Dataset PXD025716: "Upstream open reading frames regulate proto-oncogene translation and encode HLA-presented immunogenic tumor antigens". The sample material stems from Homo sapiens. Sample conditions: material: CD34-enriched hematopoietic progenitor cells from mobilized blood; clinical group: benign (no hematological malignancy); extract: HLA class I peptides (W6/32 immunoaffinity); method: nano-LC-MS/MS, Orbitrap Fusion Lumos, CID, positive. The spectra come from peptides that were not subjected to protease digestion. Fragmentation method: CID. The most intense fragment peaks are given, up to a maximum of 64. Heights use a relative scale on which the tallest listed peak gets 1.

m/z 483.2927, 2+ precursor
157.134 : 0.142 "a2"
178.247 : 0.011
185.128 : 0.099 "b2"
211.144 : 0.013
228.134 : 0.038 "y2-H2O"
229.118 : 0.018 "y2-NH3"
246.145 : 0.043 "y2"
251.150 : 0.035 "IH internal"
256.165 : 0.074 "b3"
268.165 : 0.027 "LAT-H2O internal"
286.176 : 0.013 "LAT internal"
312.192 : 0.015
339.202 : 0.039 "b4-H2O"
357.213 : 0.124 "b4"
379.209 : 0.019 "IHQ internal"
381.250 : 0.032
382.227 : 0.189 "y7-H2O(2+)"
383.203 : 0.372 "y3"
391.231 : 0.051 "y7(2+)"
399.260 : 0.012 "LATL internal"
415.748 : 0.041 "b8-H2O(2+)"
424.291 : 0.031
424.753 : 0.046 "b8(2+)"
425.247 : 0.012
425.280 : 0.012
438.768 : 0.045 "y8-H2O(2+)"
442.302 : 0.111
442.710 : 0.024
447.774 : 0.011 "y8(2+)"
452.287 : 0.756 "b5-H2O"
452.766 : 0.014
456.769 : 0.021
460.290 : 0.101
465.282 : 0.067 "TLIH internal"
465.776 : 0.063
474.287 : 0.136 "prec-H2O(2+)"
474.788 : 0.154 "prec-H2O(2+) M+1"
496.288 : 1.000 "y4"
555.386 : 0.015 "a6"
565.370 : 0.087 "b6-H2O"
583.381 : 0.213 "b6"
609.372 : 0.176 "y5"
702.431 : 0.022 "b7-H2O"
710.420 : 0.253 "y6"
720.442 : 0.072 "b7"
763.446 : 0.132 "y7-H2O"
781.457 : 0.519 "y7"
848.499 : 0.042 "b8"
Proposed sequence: ALATLIHQV (0.99)
Formula: C44H76N12O12
Theoretical neutral mass: 964.5706 Da
Explained intensity: 92%
Backbone bonds with an ion: 8 of 8
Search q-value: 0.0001
Species: Homo sapiens